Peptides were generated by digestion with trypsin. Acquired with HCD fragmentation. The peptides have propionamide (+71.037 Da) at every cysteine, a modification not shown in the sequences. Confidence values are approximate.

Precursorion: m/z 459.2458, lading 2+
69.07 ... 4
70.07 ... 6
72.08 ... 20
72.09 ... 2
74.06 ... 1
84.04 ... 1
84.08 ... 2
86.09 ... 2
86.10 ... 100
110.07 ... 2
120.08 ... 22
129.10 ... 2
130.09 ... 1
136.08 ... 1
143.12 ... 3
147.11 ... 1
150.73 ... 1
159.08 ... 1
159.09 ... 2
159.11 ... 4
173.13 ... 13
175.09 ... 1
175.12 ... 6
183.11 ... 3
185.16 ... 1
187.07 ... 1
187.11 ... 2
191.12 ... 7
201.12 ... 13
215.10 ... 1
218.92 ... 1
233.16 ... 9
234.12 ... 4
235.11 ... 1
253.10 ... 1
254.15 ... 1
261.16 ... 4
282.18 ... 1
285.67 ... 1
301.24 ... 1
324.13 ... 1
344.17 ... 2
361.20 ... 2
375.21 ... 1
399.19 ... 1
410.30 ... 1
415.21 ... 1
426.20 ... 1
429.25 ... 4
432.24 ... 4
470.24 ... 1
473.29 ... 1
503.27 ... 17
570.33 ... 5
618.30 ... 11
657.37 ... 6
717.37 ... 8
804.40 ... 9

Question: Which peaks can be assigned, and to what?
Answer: 175.12 y1 +R, 361.20 y2 +W, 432.24 y3 +A, 503.27 y4 +A, 618.30 y5 +D, 717.37 y6 +V, 804.40 y7 +S, 201.12 b2 +IS, 415.21 b4 +VD, 344.17 y2-NH3, 183.11 b2-H2O, 282.18 b3-H2O, 173.13 a2, 159.08 internal DA-CO, 159.11 internal SV-CO, 187.07 internal DA, 187.11 internal SV, 215.10 internal VD, 72.08 imm V, 86.10 imm L/I, 159.09 imm W

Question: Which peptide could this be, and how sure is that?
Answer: ISVDAAWR
Reliability: 0.99